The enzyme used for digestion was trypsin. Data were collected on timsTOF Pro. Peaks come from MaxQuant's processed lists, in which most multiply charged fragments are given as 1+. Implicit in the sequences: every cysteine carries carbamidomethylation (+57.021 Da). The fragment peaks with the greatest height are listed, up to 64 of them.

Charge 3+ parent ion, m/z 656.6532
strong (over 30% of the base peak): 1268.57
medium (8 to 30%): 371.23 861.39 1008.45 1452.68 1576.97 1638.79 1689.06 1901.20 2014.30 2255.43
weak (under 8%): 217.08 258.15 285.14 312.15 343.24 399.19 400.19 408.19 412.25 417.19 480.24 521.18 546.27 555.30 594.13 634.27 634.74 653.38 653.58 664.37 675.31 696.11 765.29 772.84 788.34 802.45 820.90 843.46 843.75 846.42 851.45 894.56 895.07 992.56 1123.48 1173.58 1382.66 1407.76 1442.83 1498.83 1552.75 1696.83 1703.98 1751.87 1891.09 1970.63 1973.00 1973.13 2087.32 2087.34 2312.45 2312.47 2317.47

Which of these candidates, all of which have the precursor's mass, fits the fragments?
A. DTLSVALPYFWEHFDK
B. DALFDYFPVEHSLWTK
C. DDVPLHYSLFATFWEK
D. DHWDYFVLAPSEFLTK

The answer is A. Number of matched b and y ions: 10 for A, 0 for B, 0 for C and 0 for D.

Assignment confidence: almost certain
Marked peaks: 217.08 [b2] | 285.14 [int. HF] | 312.15 [b3-18] | 371.23 [int. LSVA] | 399.19 [b4-18] | 408.19 [int. PYF] | 417.19 [b4] | 546.27 [y4] | 675.31 [y5] | 861.39 [y6] | 1008.45 [y7] | 1268.57 [y9] | 1452.68 [y11] | 1638.79 [y13] | 1751.87 [y14]